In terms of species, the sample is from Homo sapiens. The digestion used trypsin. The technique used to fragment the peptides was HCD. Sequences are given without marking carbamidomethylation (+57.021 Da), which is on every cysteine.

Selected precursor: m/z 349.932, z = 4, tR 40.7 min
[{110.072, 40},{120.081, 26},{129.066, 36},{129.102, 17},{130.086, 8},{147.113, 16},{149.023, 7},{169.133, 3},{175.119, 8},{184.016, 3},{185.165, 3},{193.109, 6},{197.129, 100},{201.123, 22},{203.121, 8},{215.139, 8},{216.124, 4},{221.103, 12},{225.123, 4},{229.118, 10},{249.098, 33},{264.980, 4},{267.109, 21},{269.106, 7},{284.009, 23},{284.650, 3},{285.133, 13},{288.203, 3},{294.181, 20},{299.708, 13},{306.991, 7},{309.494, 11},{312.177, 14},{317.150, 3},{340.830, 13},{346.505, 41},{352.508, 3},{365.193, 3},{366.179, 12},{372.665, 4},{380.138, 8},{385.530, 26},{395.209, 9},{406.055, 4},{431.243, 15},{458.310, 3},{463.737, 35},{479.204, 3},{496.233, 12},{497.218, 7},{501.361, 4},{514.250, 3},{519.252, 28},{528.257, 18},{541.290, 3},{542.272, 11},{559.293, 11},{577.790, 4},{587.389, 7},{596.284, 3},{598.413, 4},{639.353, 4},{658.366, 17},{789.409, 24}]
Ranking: {"EIVEHMVQHFK": "99%"}
Modified residues: none
Molecular formula: C63H97N17O17S
Share of listed intensity explained: 46%
Bonds covered: 9 of 10
Protein match: Protein argonaute-2 (AGO2, Q9UKV8)
Residues: 73-83
Species: Homo sapiens
Neutral mass: 1395.699 Da
Stretches of unproven order: E1-I2
Fragment matches:
m/z 147.113: y1
m/z 294.181: y2
m/z 431.243: y3
m/z 216.124: y3 2+
m/z 559.293: y4
m/z 658.366: y5
m/z 789.409: y6
m/z 395.209: y6 2+
m/z 463.737: y7 2+
m/z 309.494: y7 3+
m/z 528.257: y8 2+
m/z 352.508: y8 3+
m/z 577.790: y9 2+
m/z 385.530: y9 3+
m/z 129.102: y1-H2O
m/z 130.086: y1-NH3
m/z 541.290: y4-H2O
m/z 542.272: y4-NH3
m/z 519.252: y8-H2O 2+
m/z 225.123: b2-H2O
m/z 215.139: a2
m/z 365.193: VQH internal
m/z 366.179: VEH internal
m/z 496.233: HMVQ internal
m/z 497.218: VEHM internal
m/z 110.072: imm H
m/z 120.081: imm F